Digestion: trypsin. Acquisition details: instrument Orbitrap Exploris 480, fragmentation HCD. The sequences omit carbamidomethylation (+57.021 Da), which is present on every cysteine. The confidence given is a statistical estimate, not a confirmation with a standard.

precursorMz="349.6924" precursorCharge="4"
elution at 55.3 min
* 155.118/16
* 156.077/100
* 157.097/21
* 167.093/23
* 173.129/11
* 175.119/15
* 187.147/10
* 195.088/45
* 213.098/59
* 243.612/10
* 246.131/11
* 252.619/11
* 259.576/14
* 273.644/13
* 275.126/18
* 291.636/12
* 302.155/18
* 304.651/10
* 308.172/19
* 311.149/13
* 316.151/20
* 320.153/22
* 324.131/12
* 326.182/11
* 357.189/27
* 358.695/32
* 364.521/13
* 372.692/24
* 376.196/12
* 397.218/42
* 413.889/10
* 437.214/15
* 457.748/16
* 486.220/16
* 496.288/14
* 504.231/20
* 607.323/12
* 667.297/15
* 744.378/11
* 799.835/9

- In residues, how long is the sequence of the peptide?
  Length: 14 residues.

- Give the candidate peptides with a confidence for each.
    GVLGHEIGHVALGH: firm

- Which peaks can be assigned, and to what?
  y1	156.077
y2	213.098
y2-H2O	195.088
y4	397.218
y10^3+	357.189
b2	157.097
y3-H2O	308.172
y9-H2O^2+	457.748
internal LGHE	437.214
y5	496.288
y11^3+	376.196
internal GHE	324.131
y3	326.182
y12^3+	413.889

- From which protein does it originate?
  Peptidase M48, Ste24p (yggG, Q1LJF4), residues 125 to 138.